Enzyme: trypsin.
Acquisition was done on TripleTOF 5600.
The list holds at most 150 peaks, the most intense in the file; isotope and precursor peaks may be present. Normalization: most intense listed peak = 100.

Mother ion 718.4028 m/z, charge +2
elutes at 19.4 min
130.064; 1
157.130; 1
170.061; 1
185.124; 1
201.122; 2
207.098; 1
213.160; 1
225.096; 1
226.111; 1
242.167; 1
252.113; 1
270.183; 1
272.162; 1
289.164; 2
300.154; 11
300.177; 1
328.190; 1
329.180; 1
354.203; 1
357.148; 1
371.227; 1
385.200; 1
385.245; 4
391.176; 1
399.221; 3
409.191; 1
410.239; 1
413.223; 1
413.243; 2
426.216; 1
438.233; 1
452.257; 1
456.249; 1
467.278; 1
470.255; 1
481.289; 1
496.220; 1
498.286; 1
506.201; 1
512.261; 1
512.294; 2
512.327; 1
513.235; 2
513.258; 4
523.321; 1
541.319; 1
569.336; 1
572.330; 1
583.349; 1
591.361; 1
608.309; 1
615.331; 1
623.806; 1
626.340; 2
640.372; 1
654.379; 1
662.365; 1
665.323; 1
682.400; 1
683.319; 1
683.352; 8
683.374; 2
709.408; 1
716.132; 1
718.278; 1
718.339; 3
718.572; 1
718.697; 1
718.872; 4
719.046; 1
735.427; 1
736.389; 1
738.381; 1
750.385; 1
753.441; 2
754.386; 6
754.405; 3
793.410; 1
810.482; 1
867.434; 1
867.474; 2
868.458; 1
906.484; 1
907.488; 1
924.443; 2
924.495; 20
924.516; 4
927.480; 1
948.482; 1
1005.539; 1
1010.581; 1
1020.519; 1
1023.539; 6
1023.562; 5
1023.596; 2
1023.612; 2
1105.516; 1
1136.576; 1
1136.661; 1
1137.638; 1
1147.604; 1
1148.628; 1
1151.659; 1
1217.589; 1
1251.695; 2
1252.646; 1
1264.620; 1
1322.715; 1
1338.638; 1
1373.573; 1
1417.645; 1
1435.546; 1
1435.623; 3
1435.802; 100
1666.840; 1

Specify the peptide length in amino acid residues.
Length: 14 residues.

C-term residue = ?
R = arginine.

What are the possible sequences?
IADIVGLAGISHNR [99%]

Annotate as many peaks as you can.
{"157.130": "a2", "185.124": "b2", "270.183": "IVG internal", "272.162": "a3", "289.164": "y2", "300.154": "b3", "328.190": "DIV internal", "329.180": "AGIS internal", "385.200": "DIVG internal", "385.245": "a4", "399.221": "ADIV internal", "409.191": "y3-NH3", "413.243": "b4", "426.216": "y3", "496.220": "y4-NH3", "512.294": "b5", "513.258": "y4", "569.336": "b6", "608.309": "y5-H2O", "626.340": "y5", "665.323": "y6-H2O", "682.400": "b7", "683.352": "y6", "709.408": "prec-H2O^2", "735.427": "b8-H2O", "736.389": "y7-H2O", "753.441": "b8", "754.386": "y7", "810.482": "b9", "867.474": "y8", "906.484": "y9-H2O", "907.488": "y9-NH3", "924.495": "y9", "1005.539": "y10-H2O", "1010.581": "b11", "1023.562": "y10", "1136.661": "y11", "1147.604": "b12", "1251.695": "y12", "1322.715": "y13", "1435.802": "prec"}

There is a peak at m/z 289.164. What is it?
Peak m/z 289.164 -> y2: the last 2 residues (NR), charge 1+.